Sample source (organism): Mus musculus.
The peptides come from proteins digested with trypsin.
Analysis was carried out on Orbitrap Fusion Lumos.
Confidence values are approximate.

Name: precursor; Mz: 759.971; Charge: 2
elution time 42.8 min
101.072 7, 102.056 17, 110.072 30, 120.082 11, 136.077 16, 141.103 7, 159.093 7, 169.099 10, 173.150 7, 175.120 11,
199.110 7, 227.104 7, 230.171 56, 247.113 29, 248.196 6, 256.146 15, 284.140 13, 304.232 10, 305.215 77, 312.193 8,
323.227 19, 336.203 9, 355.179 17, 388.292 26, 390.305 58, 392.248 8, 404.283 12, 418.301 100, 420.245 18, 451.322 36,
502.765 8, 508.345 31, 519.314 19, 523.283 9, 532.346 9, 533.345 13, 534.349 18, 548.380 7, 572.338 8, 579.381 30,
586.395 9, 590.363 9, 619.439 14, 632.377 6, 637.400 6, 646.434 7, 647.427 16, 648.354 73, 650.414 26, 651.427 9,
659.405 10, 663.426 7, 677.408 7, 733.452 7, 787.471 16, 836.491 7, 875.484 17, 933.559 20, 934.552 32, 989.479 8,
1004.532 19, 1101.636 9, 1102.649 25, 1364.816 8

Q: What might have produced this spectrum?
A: [+304.2071]-IPAPWAAGK[+304.2071]
Reliability: confident, 99%

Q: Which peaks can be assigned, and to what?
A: 418.30 = b(1) | 305.22 = intact tag | 390.31 = a(1) | 451.32 = y(1) | 508.35 = y(2) | 579.38 = y(3) | 650.41 = y(4) | 933.56 = y(6) | 355.18 = int. APW | 586.40 = b(3) | 1101.64 = y(8) | 159.09 = imm. W | 836.49 = y(5)

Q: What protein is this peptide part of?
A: HECT domain E3 ubiquitin protein ligase 4 (Hectd4, E9Q2E4), residues 1060 to 1068.

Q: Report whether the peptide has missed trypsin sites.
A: Missed sites: 0.

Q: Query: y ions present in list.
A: y1, y2, y3, y4, y5, y6 and y8.

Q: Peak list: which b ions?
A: b1 and b3.